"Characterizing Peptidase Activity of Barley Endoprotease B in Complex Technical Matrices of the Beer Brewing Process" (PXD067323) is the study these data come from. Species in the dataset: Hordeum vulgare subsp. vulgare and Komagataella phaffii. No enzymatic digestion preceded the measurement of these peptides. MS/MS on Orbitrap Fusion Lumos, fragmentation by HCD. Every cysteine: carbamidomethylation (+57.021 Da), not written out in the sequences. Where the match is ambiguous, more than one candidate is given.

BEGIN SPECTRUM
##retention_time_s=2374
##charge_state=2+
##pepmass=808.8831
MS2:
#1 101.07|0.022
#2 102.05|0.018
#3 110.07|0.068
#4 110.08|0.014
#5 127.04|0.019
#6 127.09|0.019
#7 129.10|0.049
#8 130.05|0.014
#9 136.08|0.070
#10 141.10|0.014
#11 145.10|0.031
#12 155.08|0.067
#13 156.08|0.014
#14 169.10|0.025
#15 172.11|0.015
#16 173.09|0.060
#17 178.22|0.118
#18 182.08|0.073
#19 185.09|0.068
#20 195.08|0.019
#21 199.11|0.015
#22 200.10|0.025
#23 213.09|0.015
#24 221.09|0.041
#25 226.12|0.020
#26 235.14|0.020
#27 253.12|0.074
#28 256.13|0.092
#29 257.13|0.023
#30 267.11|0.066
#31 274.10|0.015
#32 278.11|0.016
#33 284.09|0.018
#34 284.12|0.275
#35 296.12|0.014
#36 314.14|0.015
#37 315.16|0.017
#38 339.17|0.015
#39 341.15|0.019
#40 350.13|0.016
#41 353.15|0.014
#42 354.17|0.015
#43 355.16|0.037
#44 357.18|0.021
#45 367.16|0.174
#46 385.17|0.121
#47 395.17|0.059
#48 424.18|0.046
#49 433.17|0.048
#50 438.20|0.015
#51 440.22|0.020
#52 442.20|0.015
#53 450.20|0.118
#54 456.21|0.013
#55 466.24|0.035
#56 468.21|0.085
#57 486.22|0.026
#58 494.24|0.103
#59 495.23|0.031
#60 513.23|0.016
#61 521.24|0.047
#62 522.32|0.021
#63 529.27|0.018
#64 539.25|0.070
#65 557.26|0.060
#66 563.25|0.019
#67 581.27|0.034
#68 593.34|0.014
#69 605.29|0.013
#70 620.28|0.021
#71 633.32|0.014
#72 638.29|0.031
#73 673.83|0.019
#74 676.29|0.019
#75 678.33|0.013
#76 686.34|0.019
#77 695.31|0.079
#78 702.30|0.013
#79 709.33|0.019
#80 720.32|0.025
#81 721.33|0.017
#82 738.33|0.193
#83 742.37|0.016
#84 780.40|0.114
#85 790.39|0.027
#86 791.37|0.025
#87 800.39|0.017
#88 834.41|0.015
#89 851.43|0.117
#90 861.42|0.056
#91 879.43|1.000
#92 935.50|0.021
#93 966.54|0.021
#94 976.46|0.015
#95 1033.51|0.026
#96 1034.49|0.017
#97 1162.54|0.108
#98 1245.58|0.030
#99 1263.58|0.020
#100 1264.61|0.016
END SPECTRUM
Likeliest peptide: HEGAVSGGLAPGETTAY (confidence 99%)
Formula: C69H105N19O26
Calculated monoisotopic mass: 1615.7478 Da
Matched intensity: 62%
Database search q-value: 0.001
Protein match: Dehydrin 11 (dhn11, Q9ZTR8)
Order not fixed by the main ion series: H1-E2, G3-A4, L9-A10, P11-G12
Assignments: [(182.08, "y1"), (253.12, "y2"), (354.17, "y3"), (738.33, "y7"), (267.11, "b2"), (395.17, "b4"), (494.24, "b5"), (581.27, "b6"), (638.29, "b7"), (695.31, "b8"), (879.43, "b10"), (440.22, "b10(2+)"), (1033.51, "b12"), (1162.54, "b13"), (720.32, "y7-H2O"), (563.25, "b6-H2O"), (620.28, "b7-H2O"), (790.39, "b9-H2O"), (861.42, "b10-H2O"), (1245.58, "b14-H2O"), (673.83, "b15-H2O(2+)"), (851.43, "a10"), (127.09, "PG-CO internal"), (141.10, "AP-CO internal"), (145.10, "TA-CO internal"), (155.08, "PG internal"), (169.10, "AP internal"), (173.09, "TA internal"), (226.12, "APG internal"), (284.12, "PGE internal"), (355.16, "APGE internal"), (357.18, "EGAV internal"), (385.17, "PGET internal"), (486.22, "PGETT internal"), (557.26, "PGETTA internal"), (102.05, "imm. E"), (110.07, "imm. H"), (136.08, "imm. Y")]